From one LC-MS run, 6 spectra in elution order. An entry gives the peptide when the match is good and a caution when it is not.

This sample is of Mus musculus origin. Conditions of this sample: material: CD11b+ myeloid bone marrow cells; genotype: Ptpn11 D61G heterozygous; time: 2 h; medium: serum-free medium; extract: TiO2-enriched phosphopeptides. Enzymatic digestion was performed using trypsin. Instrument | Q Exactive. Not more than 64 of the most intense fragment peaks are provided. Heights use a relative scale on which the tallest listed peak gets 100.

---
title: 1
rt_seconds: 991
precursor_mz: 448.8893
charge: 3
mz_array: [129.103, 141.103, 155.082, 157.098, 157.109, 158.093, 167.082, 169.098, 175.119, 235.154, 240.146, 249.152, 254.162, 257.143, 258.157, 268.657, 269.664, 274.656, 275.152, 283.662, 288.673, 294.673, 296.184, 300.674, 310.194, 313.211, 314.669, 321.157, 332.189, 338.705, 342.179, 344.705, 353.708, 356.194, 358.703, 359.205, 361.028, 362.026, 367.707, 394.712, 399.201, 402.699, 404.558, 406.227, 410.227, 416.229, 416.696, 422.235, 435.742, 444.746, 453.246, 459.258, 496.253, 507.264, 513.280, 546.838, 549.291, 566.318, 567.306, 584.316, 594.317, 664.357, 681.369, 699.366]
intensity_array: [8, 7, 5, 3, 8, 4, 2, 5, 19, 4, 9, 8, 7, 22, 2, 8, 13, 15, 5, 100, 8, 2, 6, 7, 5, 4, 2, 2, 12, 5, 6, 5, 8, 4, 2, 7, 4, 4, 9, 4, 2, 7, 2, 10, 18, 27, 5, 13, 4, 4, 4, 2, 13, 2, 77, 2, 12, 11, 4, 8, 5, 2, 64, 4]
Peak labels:
- y1 +R, 175.119
- y3 +PS, 359.205
- y4 +G, 416.229
- y5 +P, 513.280
- y5++, 257.143
- y6 +A, 584.316
- y7 +P, 681.369
- b2 +RR, 313.211
- b2++, 157.109
- b4++ +PS, 249.152
- b7++ +S[Phospho]PA, 416.696
- y1-NH3, 158.093
- y3-NH3, 342.179
- y4-NH3, 399.201
- y5-NH3, 496.253
- b2-NH3, 296.184
- b4-H2O++, 240.146
- b5-H3PO4, 566.318
- b5-H3PO4++, 283.662
- b6-H3PO4++, 332.189
- b7-H3PO4++, 367.707
- b9-H3PO4++, 444.746
- internal PA-CO, 141.103
- internal PG, 155.082
- internal PA, 169.098
- internal RP, 254.162
Candidates, best first:
#1 RRPSS[Phospho]PAPGPSR 85%
#2 RRPS[Phospho]SPAPGPSR 10%
These differ only in where the modification sits.
Share of listed intensity explained: 68%
Measured neutral mass: 1343.646 Da

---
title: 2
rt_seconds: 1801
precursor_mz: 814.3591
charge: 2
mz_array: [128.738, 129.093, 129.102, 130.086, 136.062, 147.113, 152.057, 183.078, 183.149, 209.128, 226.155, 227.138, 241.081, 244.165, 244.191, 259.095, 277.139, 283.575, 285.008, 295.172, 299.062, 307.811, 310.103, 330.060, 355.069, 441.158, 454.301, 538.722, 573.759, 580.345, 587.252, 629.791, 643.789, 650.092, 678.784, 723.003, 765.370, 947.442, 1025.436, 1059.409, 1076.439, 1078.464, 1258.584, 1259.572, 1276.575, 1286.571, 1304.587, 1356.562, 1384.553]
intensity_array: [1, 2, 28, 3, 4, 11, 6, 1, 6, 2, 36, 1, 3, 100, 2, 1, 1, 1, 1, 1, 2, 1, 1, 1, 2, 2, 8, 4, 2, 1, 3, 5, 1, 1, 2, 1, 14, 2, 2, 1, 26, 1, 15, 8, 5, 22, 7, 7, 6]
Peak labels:
- y1 +K, 147.113
- y2 +P, 244.165
- y4 +PI, 454.301
- b2 +[Gln->pyro-Glu]-QA, 183.078
- b4 +EE, 441.158
- b12, 1384.553
- y1-H2O, 129.102
- y1-NH3, 130.086
- y2-H2O, 226.155
- y2-NH3, 227.138
- y6-H3PO4, 580.345
- b10-H3PO4, 1076.439
- b10-H3PO4++, 538.722
- b11-H3PO4++, 587.252
- b12-H3PO4, 1286.571
- b12-H3PO4++, 643.789
- a12, 1356.562
- prec-H3PO4++, 765.370
Candidates, best first:
#1 [Gln->pyro-Glu]-QAEEESHRGS[Phospho]PIPK 95%
Share of listed intensity explained: 75%
Measured neutral mass: 1626.704 Da

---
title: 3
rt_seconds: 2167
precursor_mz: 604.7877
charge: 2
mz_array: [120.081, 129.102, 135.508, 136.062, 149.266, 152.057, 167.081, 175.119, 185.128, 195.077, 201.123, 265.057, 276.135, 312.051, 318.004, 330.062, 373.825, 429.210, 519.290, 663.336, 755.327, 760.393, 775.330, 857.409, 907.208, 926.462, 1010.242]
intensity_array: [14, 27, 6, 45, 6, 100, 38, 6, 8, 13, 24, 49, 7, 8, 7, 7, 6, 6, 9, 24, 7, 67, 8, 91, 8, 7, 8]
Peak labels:
- y1 +R, 175.119
- y5, 519.290
- y7 +GS, 663.336
- y8 +P, 760.393
- b2 +LA, 185.128
- y10-H3PO4, 926.462
Candidates, best first:
#1 LAPS[Phospho]PGSGSLSR 90%
Share of listed intensity explained: 20%
Measured neutral mass: 1207.561 Da

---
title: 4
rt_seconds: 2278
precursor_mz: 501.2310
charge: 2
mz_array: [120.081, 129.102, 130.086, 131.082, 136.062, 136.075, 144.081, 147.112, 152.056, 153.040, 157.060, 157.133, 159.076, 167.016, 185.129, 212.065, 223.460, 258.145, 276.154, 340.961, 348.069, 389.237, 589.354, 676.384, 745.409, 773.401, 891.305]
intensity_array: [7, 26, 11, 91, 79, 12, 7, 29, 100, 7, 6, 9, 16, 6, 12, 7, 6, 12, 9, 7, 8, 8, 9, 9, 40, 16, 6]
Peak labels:
- y1 +K, 147.112
- y2 +E, 276.154
- y3 +L, 389.237
- y5 +SL, 589.354
- y6 +S, 676.384
- b2 +SA, 159.076
- y1-H2O, 129.102
- y1-NH3, 130.086
- y2-H2O, 258.145
- y7-H3PO4, 745.409
- a2, 131.082
Candidates, best first:
#1 SAS[Phospho]SSLLEK 90%
#2 SASS[Phospho]SLLEK 5%
These differ only in where the modification sits.
Share of listed intensity explained: 47%
Measured neutral mass: 1000.447 Da

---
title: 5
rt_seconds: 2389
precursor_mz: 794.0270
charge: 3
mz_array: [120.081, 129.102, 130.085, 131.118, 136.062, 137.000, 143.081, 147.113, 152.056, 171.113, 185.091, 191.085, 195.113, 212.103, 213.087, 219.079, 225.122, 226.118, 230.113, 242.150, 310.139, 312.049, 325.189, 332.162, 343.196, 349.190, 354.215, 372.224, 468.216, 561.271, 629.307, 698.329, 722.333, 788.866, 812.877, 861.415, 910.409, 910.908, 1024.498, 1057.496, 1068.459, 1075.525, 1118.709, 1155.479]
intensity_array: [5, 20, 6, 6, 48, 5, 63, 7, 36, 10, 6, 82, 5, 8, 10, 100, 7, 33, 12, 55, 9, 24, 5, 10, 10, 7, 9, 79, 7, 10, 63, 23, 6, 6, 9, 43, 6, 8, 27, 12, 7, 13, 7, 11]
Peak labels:
- y1 +K, 147.113
- y3 +PQ, 372.224
- y5 +PC[Carbamidomethyl], 629.307
- y9, 1068.459
- y10 +S, 1155.479
- y16++, 910.409
- b2 +SM, 219.079
- b3 +L, 332.162
- b5 +QT, 561.271
- y1-H2O, 129.102
- y1-NH3, 130.085
- y3-H2O, 354.215
- y6-H3PO4, 698.329
- y10-H3PO4, 1057.496
- y16-H3PO4++, 861.415
- a2, 191.085
- internal PD-CO, 185.091
- internal PP, 195.113
- internal QT-H2O, 212.103
- internal PD, 213.087
- internal PQ, 226.118
- internal QT, 230.113
- internal LQ, 242.150
- internal PPD, 310.139
- internal LQT-H2O, 325.189
- internal LQT, 343.196
- y16++ M+1, 910.908
Candidates, best first:
#1 SMLQTPPDQNLSGSKS[Phospho]PC[Carbamidomethyl]PQK 95%
Share of listed intensity explained: 69%
Measured neutral mass: 2379.059 Da

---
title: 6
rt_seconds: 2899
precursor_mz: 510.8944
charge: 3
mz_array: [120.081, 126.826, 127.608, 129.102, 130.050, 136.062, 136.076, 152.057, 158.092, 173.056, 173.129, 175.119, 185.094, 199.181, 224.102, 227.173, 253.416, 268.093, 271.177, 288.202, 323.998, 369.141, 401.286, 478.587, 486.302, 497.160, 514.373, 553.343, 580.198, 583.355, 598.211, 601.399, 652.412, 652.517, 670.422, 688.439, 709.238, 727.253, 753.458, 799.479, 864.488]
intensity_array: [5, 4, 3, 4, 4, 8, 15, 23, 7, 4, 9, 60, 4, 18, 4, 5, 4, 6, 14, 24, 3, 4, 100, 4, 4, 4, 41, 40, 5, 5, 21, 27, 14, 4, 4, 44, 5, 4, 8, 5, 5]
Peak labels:
- y1 +R, 175.119
- y2 +I, 288.202
- y3 +I, 401.286
- y4 +I, 514.373
- y5 +S, 601.399
- y6 +S, 688.439
- y1-NH3, 158.092
- y2-NH3, 271.177
- y6-H2O, 670.422
- internal GD, 173.056
- internal II-CO, 199.181
- internal II, 227.173
Candidates, best first:
#1 GGDTS[Phospho]DTESSIIIR 55%
#2 GGDT[Phospho]SDTESSIIIR 20%
#3 GGDTSDT[Phospho]ESSIIIR 10%
These differ only in where the modification sits.
Measured neutral mass: 1529.661 Da